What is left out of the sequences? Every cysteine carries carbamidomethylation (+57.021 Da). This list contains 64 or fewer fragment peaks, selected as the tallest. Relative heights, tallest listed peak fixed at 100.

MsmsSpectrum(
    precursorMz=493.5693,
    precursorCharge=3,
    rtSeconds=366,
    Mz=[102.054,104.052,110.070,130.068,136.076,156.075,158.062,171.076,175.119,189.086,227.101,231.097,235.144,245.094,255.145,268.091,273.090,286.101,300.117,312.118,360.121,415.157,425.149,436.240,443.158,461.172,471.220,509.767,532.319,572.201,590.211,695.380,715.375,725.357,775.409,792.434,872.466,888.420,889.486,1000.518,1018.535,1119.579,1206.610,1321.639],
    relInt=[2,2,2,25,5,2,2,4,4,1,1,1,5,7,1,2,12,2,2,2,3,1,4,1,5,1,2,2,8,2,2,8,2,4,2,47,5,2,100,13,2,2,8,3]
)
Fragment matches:
ion	m/z
y(1)	175.119
y(7)	889.486
y(8)	1018.535
y(8)²⁺	509.767
b(2)	245.094
b(4)	461.172
b(5)	590.211
y(7)-NH3	872.466
y(7)-H2O²⁺	436.240
y(8)-H2O	1000.518
b(4)-H2O	443.158
b(5)-H2O	572.201
imm E	102.054
imm M	104.052
Match: [Acetyl]-MASEELACKLER, 75%; other, 25%
Precursor neutral mass: 1477.686 Da

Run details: The sample was digested using trypsin. Acquired on Orbitrap Fusion Lumos.